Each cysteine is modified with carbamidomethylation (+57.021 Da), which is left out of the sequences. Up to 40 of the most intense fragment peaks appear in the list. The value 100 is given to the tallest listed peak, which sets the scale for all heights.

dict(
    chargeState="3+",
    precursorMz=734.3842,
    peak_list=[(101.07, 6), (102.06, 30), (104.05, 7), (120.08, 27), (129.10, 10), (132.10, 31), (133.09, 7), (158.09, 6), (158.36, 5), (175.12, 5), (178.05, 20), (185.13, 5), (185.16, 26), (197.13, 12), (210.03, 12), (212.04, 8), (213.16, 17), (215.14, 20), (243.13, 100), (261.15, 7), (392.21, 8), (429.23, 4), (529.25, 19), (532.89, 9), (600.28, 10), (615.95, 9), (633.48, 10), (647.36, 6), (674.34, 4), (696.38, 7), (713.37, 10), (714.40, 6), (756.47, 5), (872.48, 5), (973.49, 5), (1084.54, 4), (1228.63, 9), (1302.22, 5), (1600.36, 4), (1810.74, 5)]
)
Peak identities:
  132.10 y1
  261.15 y2
  973.49 y10
  213.16 b2
  429.23 b4
  714.40 b7
  872.48 b9
  1228.63 b12
  243.13 y2-H2O
  1084.54 y11-H2O
  185.16 a2
  185.13 internal AL
  197.13 internal TL-H2O
  215.14 internal TL
  102.06 imm. E
  104.05 imm. M
Candidate sequences:
* IVDTLTASALNEPSAMAAALEL: 0.90
Modified residues: none
Formula: C95H161N23O34S
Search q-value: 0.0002
Organism: Escherichia coli
Measured neutral mass: 2200.131 Da

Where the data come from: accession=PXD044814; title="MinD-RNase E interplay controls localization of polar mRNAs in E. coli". The origin of the sample is Escherichia coli. Conditions of this sample: strain: chi1488 (minicell-producing); material: minicells (cell poles); extract: anti-GFP pull-down of MS2-GFP-bound RNA, on-bead tryptic digest. Proteins were cut into peptides with trypsin. The mass spectrometer was Q Exactive Plus. These are deconvoluted peaks, so an ion of higher charge, the precursor included, can appear at its 1+ m/z.